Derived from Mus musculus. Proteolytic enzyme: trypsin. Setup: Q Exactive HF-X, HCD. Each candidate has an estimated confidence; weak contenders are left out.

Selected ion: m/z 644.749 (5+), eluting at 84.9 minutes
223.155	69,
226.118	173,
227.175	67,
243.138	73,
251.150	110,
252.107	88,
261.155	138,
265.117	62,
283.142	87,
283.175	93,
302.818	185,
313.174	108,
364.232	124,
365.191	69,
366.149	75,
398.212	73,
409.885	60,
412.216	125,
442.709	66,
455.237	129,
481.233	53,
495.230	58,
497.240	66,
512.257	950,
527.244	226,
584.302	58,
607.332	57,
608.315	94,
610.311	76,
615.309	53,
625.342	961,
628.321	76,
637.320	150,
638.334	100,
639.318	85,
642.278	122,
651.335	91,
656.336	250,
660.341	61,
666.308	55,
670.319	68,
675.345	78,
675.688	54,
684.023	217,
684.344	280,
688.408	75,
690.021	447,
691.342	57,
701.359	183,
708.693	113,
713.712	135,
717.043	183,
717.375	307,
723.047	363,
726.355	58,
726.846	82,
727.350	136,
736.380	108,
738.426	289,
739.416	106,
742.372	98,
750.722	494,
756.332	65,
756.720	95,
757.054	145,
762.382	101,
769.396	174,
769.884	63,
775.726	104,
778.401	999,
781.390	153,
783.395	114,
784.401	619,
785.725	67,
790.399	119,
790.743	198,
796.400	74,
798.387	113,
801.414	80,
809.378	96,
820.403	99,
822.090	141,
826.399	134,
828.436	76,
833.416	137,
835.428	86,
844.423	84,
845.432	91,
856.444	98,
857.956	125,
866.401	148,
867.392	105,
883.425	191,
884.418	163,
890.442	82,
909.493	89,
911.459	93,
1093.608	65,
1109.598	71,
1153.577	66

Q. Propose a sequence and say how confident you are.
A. RLEDELGGRFLDLSLHDTVTTLILGGHNK
Confidence: firm, 99%

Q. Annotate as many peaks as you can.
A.
y(2)	261.16
y(3)	398.21
y(4)	455.24
y(5)	512.26
y(6)	625.34
y(6)(2+)	313.17
y(7)	738.43
b(12)(2+)	701.36
b(14)(2+)	801.41
b(15)(2+)	857.96
b(17)(3+)	656.34
b(18)(3+)	690.02
b(19)(3+)	723.05
b(20)(3+)	756.72
b(21)(3+)	790.40
y(5)-NH3	495.23
y(6)-NH3	608.32
b(4)-NH3	497.24
int. GGH	252.11
int. LGGH	365.19
int. GGHN	366.15
b(20)(3+) M+1	757.05

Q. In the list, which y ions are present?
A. y2, y3, y4, y5, y6 and y7.

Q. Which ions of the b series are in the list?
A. b12, b14, b15, b17, b18, b19, b20 and b21.

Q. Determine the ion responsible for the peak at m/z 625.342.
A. m/z 625.342 is identified as y(6), representing the last 6 residues (LGGHNK), charge 1+.

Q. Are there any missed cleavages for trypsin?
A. It contains 2, located after R1 and R9.